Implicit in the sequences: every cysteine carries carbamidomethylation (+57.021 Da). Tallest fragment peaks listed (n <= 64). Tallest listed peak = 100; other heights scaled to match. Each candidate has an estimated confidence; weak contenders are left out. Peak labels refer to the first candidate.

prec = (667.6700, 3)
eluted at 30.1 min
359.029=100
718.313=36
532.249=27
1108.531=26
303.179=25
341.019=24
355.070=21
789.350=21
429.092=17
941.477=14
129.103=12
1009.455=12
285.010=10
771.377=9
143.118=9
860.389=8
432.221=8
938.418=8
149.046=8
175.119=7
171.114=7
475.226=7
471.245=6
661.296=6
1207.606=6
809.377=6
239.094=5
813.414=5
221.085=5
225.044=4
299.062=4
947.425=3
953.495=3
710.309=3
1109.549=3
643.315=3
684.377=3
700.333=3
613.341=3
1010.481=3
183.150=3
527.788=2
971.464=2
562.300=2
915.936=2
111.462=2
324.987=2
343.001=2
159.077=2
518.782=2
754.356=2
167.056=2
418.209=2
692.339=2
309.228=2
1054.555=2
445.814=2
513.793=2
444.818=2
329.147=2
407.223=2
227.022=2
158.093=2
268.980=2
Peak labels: 158.09 y1-NH3, 175.12 y1, 303.18 y3, 329.15 internal QAE, 418.21 y4, 475.23 y5, 532.25 y6, 661.30 y7, 718.31 y8, 789.35 y9, 860.39 y10, 947.43 y11
Shortlist: {"AKKRQAEQ[Deamidated]LSAAGEGGDAGR": 0.35, "AKKRQ[Deamidated]AEQLSAAGEGGDAGR": 0.30, "AKKRQAEQLSAAGEGGDAGR with an M+1 precursor": 0.25}

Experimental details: The sample was sourced from Homo sapiens. Digested with trypsin. Fragmentation was carried out by HCD.